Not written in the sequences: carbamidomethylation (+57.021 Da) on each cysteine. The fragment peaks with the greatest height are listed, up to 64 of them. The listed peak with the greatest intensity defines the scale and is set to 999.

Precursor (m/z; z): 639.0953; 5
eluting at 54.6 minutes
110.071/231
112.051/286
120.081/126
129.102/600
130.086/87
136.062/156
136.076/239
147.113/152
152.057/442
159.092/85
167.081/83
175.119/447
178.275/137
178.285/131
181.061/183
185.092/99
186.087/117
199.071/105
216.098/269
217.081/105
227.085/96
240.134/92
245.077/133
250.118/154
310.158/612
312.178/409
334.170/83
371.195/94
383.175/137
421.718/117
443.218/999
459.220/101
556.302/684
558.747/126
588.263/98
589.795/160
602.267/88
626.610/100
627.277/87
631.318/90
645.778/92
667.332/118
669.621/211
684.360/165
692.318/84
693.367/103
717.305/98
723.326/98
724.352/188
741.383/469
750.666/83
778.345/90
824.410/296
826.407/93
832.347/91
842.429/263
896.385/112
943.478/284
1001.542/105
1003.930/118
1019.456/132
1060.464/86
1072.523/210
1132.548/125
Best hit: SQKDEESSDATHHAK[+226.0776]ELETTGQIMHR, probability 75%; or something else, probability 25%
Precursor neutral mass: 3190.440 Da
What each peak is:
110.071/231 [imm. H]
112.051/286 [?]
120.081/126 [?]
129.102/600 [?]
130.086/87 [?]
136.062/156 [?]
136.076/239 [?]
147.113/152 [?]
152.057/442 [?]
159.092/85 [?]
167.081/83 [?]
175.119/447 [y1]
178.275/137 [?]
178.285/131 [?]
181.061/183 [?]
185.092/99 [?]
186.087/117 [int(GQ)]
199.071/105 [b2-NH3]
216.098/269 [b2]
217.081/105 [int(ES)]
227.085/96 [?]
240.134/92 [?]
245.077/133 [int(DE)]
250.118/154 [?]
310.158/612 [?]
312.178/409 [y2]
334.170/83 [y5-NH3²⁺]
371.195/94 [y6²⁺]
383.175/137 [?]
421.718/117 [y7²⁺]
443.218/999 [y3]
459.220/101 [b4]
556.302/684 [y4]
558.747/126 [?]
588.263/98 [b5]
589.795/160 [?]
602.267/88 [?]
626.610/100 [b15³⁺]
627.277/87 [?]
631.318/90 [?]
645.778/92 [?]
667.332/118 [y5-NH3]
669.621/211 [b16³⁺]
684.360/165 [y5]
692.318/84 [int(HAK[+226.0776]E)]
693.367/103 [?]
717.305/98 [b6]
723.326/98 [?]
724.352/188 [y6-NH3]
741.383/469 [y6]
750.666/83 [?]
778.345/90 [?]
824.410/296 [?]
826.407/93 [y12-NH3²⁺]
832.347/91 [?]
842.429/263 [y7]
896.385/112 [?]
943.478/284 [y8]
1001.542/105 [?]
1003.930/118 [b16²⁺]
1019.456/132 [?]
1060.464/86 [b17²⁺]
1072.523/210 [y9]
1132.548/125 [?]

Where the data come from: The sample under study is from Mus musculus. The protein sample was treated with trypsin for digestion. Recorded with HCD fragmentation (instrument: LTQ Orbitrap).